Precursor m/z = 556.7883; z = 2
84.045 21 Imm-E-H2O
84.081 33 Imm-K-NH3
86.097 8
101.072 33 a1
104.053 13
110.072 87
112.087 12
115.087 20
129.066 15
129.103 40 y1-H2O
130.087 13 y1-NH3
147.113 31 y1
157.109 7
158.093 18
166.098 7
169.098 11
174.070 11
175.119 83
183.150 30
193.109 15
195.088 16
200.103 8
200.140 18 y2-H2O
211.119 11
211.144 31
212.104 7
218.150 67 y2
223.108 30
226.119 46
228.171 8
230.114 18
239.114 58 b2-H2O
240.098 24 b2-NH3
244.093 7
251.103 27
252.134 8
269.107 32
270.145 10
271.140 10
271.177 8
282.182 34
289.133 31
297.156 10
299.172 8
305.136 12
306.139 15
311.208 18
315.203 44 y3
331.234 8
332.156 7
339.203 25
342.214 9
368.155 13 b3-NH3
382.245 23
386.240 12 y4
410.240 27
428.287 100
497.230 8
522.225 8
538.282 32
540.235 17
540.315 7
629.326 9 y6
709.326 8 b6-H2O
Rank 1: QQQVNEAPAK
Conf.: very high, 99%
Molecular formula: C46H77N15O17 | Matched intensity: 29% | Bonds covered: 5 of 9 | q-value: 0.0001 | Protein: Cell division protein SepF (sepF, Q9ZHA2) | Residues: 28-37 | Species: Staphylococcus aureus | Stretches of unproven order: Q1-V4, N5-E6

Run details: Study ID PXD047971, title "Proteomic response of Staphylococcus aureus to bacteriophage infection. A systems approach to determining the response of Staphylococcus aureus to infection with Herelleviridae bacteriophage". Material from Staphylococcus aureus was analysed. Conditions of this sample: strain: SA191REV (sequence type 239); material: cells; medium: LB. The digestion used trypsin. Spectra were acquired on Q Exactive HF.